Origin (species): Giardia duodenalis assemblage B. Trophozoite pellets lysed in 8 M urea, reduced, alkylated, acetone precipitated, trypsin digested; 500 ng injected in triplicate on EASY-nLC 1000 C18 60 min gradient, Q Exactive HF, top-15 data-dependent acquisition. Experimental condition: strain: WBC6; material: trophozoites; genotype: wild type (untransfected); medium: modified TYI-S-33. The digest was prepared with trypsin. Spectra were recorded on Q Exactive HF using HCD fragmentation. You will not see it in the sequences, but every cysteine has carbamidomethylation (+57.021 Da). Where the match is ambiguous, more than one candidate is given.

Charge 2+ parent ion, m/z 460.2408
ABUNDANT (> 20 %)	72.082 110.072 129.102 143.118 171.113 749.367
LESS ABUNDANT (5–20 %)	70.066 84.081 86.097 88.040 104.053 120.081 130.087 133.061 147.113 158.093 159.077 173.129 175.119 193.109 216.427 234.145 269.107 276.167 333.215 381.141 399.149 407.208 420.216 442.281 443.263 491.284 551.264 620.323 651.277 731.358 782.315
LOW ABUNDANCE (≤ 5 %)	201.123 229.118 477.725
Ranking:
  AVEEGTVSK: 99%
Mods: none
Mass error: +1.3 ppm
Cleavages seen: 6 of 8
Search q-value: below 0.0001
Measured neutral mass: 918.467 Da
Assigned peaks:
72.08 Imm-V
84.08 Imm-K-17
129.10 y1-18
130.09 y1-17
143.12 a2
147.11 y1
159.08 int(GT)
171.11 b2
173.13 int(TV-28)
201.12 int(TV)
229.12 int(VE)
234.15 y2
333.22 y3
491.28 y5
620.32 y6
731.36 y7-18
749.37 y7